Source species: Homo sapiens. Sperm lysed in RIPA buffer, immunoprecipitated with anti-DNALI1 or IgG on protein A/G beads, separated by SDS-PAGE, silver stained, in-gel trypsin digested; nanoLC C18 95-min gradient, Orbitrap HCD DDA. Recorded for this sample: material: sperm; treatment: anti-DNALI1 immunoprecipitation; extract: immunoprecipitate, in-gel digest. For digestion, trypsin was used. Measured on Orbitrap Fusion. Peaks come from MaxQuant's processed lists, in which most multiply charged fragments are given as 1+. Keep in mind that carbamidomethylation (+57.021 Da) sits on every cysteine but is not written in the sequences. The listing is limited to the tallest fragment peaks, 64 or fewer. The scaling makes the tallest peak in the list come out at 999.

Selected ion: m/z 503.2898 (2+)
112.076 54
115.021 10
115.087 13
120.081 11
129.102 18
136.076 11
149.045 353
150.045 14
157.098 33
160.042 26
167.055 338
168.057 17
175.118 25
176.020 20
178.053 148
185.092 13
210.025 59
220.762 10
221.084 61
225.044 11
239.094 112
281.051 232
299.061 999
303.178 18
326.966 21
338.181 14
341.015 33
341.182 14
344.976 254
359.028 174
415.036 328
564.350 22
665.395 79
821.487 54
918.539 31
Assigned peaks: immonium Y 136.076, a2 157.098, y1 175.118, b2 185.092, y2 338.181, b3 341.182, y4 564.350, y5 665.395, y6 821.487, y7 918.539
Possible sequences:
1) SPK[Formyl]TLLYR - 20%
2) SPK[Formyl]TLIYR - 20%
3) something else - 60%